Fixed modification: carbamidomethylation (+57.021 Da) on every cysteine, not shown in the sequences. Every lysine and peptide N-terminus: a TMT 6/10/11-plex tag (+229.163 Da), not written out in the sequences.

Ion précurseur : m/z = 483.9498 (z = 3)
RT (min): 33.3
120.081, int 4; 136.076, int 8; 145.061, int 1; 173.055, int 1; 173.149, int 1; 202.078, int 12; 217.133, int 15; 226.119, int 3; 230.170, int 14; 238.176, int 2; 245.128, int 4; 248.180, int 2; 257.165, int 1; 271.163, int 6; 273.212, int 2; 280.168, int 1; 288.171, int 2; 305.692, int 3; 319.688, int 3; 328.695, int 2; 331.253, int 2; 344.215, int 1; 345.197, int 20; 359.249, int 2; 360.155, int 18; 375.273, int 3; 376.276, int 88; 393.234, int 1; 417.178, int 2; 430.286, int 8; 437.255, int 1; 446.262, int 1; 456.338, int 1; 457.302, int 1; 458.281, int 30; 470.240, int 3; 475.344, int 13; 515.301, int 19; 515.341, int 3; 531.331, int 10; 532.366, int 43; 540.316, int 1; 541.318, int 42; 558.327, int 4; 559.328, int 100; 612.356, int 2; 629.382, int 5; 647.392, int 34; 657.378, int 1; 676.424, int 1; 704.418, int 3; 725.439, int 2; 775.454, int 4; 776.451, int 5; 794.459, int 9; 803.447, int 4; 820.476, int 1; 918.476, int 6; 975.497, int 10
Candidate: DLTPFDGVK
Confidence: 0.99
Lower-ranked matches: -
Chemical formula: C61[13C]8H110N12[15N]2O19
Theoretical neutral mass: 1448.8281 Da
Intensity explained: 85%
Bonds covered: 8 of 8
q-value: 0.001
Observed mass: 1448.828 Da
Fragment matches:
ion	m/z
imm. F	120.081
internal DG-CO	145.061
internal DG	173.055
internal PF-CO	217.133
tag ion	230.170
y2++	238.176
internal PF	245.128
b1	345.197
y1-NH3	359.249
internal PFD	360.155
y1	376.276
internal PFDG	417.178
a2	430.286
y6-H2O++	437.255
y6++	446.262
b2	458.281
y2	475.344
y3-NH3	515.341
a3	531.331
y3	532.366
b3-H2O	541.318
b3	559.328
y4-H2O	629.382
y4	647.392
a5	775.454
y5-H2O	776.451
y5	794.459
b5	803.447
b6	918.476
b7	975.497

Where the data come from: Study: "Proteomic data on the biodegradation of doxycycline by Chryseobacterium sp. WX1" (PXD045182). The biological material was derived from Chryseobacterium sp. P567. Recorded for this sample: strain: WX1; material: cells; time: 24 h; medium: doxycycline degradation medium. The protein sample was treated with trypsin for digestion. For these measurements the instrument was Orbitrap Exploris 480 and fragmentation was done by HCD.